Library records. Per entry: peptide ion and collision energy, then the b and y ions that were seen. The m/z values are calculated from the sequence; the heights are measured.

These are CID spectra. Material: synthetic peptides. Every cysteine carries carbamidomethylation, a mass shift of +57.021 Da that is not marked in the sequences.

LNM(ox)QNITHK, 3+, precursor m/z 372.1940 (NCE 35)
mass=147.113;height=4 [y1]
mass=193.113;height=1 [y3^2]
mass=228.134;height=10 [b2]
mass=249.655;height=3 [y4^2]
mass=284.172;height=6 [y2]
mass=306.677;height=3 [y5^2]
mass=385.219;height=50 [y3]
mass=444.224;height=75 [y7^2]
mass=484.735;height=11 [b8^2]
mass=498.303;height=14 [y4]
mass=501.245;height=100 [y8^2]
mass=503.228;height=5 [b4]
mass=612.346;height=3 [y5]
mass=617.271;height=23 [b5]
mass=740.405;height=1 [y6]

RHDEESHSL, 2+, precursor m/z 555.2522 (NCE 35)
mass=219.134;height=2 [y2]
mass=294.167;height=14 [b2]
mass=351.159;height=2 [y6^2]
mass=356.193;height=16 [y3]
mass=377.659;height=4 [b6^2]
mass=409.194;height=17 [b3]
mass=443.225;height=15 [y4]
mass=446.189;height=53 [b7^2]
mass=477.202;height=27 [y8^2]
mass=489.705;height=100 [b8^2]
mass=538.237;height=81 [b4]
mass=667.279;height=26 [b5]
mass=701.310;height=10 [y6]
mass=754.311;height=12 [b6]
mass=816.337;height=9 [y7]
mass=953.396;height=2 [y8]
mass=978.402;height=4 [b8]

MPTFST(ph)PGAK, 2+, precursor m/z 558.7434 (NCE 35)
mass=218.150;height=2 [y2]
mass=229.101;height=14 [b2]
mass=275.171;height=3 [y3]
mass=277.123;height=2 [y5^2]
mass=330.148;height=14 [b3]
mass=372.224;height=88 [y4]
mass=394.173;height=3 [y7^2]
mass=444.697;height=27 [y8^2]
mass=477.217;height=9 [b4]
mass=493.223;height=100 [y9^2]
mass=553.238;height=4 [y5]
mass=564.249;height=1 [b5]
mass=640.270;height=31 [y6]
mass=745.263;height=12 [b6]
mass=787.339;height=29 [y7]
mass=888.386;height=29 [y8]
mass=899.337;height=2 [b8]
mass=970.374;height=4 [b9]
mass=985.439;height=22 [y9]